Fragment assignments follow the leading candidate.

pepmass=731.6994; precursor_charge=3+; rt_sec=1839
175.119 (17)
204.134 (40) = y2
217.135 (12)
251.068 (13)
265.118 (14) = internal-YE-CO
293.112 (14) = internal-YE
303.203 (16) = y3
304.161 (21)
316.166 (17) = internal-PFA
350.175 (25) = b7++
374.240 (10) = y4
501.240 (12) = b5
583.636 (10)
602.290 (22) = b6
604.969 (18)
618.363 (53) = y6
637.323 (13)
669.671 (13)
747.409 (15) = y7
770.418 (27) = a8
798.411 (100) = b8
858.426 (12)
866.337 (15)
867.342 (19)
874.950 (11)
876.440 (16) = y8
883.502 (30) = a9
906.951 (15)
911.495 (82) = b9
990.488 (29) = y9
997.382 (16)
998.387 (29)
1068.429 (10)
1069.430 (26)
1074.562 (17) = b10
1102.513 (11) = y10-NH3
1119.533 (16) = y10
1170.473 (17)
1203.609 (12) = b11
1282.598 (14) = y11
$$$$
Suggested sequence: ATRGDTPVIYENEEPFAVGK
Posterior probability: 99%
Mods: none | Error: +0.6 ppm | Matched intensity: 67% | Observed mass: 2192.076 Da

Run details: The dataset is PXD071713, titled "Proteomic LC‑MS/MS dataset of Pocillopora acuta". Organism of origin: Pocillopora acuta. The sample: material: whole larvae (pool of 10); time: planula larva. Proteins were subjected to digestion with trypsin. The spectra come from Q Exactive HF, and fragmentation was by HCD.